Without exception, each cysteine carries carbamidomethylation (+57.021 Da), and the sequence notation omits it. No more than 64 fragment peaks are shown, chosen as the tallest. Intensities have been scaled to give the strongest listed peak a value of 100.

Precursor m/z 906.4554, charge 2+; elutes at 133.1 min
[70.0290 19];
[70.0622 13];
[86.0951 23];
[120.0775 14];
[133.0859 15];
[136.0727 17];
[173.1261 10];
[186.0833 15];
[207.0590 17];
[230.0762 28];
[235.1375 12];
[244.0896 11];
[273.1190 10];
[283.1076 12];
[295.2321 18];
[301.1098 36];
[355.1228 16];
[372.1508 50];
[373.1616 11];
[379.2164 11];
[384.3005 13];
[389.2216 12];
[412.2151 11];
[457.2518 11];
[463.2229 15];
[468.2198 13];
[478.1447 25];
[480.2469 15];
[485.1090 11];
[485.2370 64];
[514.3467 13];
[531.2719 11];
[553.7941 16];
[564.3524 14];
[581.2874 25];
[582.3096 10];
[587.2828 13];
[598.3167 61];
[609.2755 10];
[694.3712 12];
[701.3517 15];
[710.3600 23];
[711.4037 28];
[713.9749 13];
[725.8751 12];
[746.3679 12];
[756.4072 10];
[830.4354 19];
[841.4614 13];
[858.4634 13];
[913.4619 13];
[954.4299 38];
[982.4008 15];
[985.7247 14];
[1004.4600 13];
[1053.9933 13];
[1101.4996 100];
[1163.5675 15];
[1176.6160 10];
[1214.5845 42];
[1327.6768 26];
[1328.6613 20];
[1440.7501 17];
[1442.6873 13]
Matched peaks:
710.3600,y6
954.4299,y8 +DE
1101.4996,y9 +F
1214.5845,y10 +I
1327.6768,y11 +L
1440.7501,y12 +L
756.4072,y13 2+ +A
230.0762,b2 +DN
301.1098,b3 +A
372.1508,b4 +A
485.2370,b5 +L
598.3167,b6 +L
711.4037,b7 +I
858.4634,b8 +F
463.2229,y4-NH3
283.1076,b3-H2O
355.1228,b4-NH3
581.2874,b6-NH3
694.3712,b7-NH3
273.1190,a3
86.0951,Imm-L/I
Putative peptide: DNAALLIFDEVMTGFR - 0.99
Calculated monoisotopic mass: 1810.8924 Da
Error: +2.1 ppm
Intensity explained: 52%
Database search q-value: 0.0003
Protein match: glutamate-1-semialdehyde 2,1-aminomutase (L484_008822, W9R5H4)

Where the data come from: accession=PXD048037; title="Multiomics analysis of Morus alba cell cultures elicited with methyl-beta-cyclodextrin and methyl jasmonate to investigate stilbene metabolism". The sample is from Morus alba. Sample details: material: suspension culture cells; extract: total protein, phenol extraction, tryptic digest. The proteins had been digested by trypsin. Mass spectrometer: 6550 iFunnel Q-TOF LC/MS. Fragmentation method: CID.